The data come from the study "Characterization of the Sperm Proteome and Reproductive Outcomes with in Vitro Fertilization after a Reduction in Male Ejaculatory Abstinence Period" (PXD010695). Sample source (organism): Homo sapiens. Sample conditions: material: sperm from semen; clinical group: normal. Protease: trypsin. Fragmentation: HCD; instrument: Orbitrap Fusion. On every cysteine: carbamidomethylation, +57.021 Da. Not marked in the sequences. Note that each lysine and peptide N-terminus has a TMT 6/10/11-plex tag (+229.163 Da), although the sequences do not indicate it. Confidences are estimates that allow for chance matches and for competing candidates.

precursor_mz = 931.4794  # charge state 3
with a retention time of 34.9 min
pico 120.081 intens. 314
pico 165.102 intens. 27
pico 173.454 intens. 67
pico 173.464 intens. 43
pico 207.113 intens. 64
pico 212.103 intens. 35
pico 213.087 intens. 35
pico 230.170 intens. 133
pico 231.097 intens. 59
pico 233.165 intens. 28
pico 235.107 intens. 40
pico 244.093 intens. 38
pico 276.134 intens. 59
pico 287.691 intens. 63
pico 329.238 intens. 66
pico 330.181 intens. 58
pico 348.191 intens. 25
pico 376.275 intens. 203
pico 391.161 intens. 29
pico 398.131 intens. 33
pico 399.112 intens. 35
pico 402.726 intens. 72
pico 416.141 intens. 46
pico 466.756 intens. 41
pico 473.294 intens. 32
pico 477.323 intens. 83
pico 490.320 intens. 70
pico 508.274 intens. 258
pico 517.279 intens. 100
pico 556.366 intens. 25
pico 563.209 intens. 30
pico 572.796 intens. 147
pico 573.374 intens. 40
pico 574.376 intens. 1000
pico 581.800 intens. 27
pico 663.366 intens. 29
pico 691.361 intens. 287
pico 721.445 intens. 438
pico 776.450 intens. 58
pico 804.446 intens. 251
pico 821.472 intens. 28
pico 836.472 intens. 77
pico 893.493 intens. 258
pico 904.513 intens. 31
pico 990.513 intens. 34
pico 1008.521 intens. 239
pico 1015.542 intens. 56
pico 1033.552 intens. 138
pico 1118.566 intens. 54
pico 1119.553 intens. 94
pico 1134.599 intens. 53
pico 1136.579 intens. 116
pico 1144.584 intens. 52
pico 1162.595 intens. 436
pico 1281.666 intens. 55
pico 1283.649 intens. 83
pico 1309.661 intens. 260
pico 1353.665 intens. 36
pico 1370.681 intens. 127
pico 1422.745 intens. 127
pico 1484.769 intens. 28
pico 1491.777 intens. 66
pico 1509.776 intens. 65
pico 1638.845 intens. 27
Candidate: VSGW(diox)LQTEFLSFQDGDFPTK (confidence 0.90)
Chemical formula: C123[13C]8H192N26[15N]2O39; Calculated monoisotopic mass: 2791.4111 Da; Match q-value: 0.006; From protein: Acrosin-binding protein (ACRBP, Q8NEB7); Residues: 456-475; Protein's organism: Homo sapiens; Neutral mass: 2791.416 Da
Peak labels:
pico 120.081 intens. 314 imm. F
pico 165.102 intens. 27 n/a
pico 173.454 intens. 67 n/a
pico 173.464 intens. 43 n/a
pico 207.113 intens. 64 internal SF-CO
pico 212.103 intens. 35 n/a
pico 213.087 intens. 35 internal TE-H2O
pico 230.170 intens. 133 intact tag
pico 231.097 intens. 59 internal TE
pico 233.165 intens. 28 n/a
pico 235.107 intens. 40 internal SF
pico 244.093 intens. 38 internal QD
pico 276.134 intens. 59 internal FQ
pico 287.691 intens. 63 y3^2
pico 329.238 intens. 66 b1
pico 330.181 intens. 58 internal FLS-H2O
pico 348.191 intens. 25 internal FLS
pico 376.275 intens. 203 y1
pico 391.161 intens. 29 internal FQD
pico 398.131 intens. 33 n/a
pico 399.112 intens. 35 n/a
pico 402.726 intens. 72 n/a
pico 416.141 intens. 46 internal QDGD
pico 466.756 intens. 41 n/a
pico 473.294 intens. 32 b3
pico 477.323 intens. 83 y2
pico 490.320 intens. 70 n/a
pico 508.274 intens. 258 n/a
pico 517.279 intens. 100 n/a
pico 556.366 intens. 25 y3-H2O
pico 563.209 intens. 30 n/a
pico 572.796 intens. 147 n/a
pico 573.374 intens. 40 n/a
pico 574.376 intens. 1000 y3
pico 581.800 intens. 27 n/a
pico 663.366 intens. 29 a4
pico 691.361 intens. 287 b4
pico 721.445 intens. 438 y4
pico 776.450 intens. 58 a5
pico 804.446 intens. 251 b5
pico 821.472 intens. 28 n/a
pico 836.472 intens. 77 y5
pico 893.493 intens. 258 y6
pico 904.513 intens. 31 n/a
pico 990.513 intens. 34 y7-H2O
pico 1008.521 intens. 239 y7
pico 1015.542 intens. 56 b7-H2O
pico 1033.552 intens. 138 b7
pico 1118.566 intens. 54 y8-H2O
pico 1119.553 intens. 94 y8-NH3
pico 1134.599 intens. 53 a8
pico 1136.579 intens. 116 y8
pico 1144.584 intens. 52 b8-H2O
pico 1162.595 intens. 436 b8
pico 1281.666 intens. 55 a9
pico 1283.649 intens. 83 y9
pico 1309.661 intens. 260 b9
pico 1353.665 intens. 36 y10-NH3
pico 1370.681 intens. 127 y10
pico 1422.745 intens. 127 b10
pico 1484.769 intens. 28 n/a
pico 1491.777 intens. 66 b11-H2O
pico 1509.776 intens. 65 b11
pico 1638.845 intens. 27 b12-H2O